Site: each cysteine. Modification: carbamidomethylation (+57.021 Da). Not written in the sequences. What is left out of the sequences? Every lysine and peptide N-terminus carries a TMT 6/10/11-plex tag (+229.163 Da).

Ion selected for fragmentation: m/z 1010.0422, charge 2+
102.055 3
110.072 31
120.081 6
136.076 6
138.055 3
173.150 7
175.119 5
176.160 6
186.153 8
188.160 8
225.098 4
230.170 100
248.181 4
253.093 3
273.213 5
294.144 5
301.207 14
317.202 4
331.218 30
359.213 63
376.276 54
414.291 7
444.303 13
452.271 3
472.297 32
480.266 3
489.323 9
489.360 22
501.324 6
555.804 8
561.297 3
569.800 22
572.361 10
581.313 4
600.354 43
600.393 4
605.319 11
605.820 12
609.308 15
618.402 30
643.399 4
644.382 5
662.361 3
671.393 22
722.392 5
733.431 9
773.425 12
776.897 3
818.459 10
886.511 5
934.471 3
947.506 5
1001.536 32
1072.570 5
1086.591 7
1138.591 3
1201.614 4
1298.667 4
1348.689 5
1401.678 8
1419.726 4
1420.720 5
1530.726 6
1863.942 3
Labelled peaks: y1 +K 376.276 | y2 +I 489.360 | y3 +E 618.402 | y4 +D 733.431 | y7 +N[Ammonia-loss]IE 1072.570 | y8 +E 1201.614 | y9 +F 1348.689 | y10 +A 1419.726 | b1 +E 359.213 | b2 +L 472.297 | b3 +Q 600.354 | b4 +A 671.393 | b5 +F 818.459 | b6 +E 947.506 | b10 1401.678 | b11 +E 1530.726 | y3-H2O 600.393 | a1 331.218 | a2 444.303 | a3 572.361 | a4 643.399 | p-NH3++ 1001.536 | Imm-E 102.055 | Imm-F 120.081 | tag ion 230.170 | y10 13C 1420.720
Leading candidate: ELQAFEN[Ammonia-loss]IEDEIK [70%]

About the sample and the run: Taxonomy: Mus musculus. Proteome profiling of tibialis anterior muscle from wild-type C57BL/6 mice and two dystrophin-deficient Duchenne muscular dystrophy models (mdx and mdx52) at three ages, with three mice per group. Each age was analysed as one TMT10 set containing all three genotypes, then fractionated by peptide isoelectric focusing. Experimental condition: strain: C57BL/6 background; material: tibialis anterior muscle; health: mixed: healthy and Duchenne muscular dystrophy models; time: 80 weeks of age; multiplexed genotypes: wild type, mdx, mdx52 (3 mice each); fraction: IEF fraction 14. Digestion of the proteins employed trypsin. Recorded with HCD fragmentation (instrument: Q Exactive).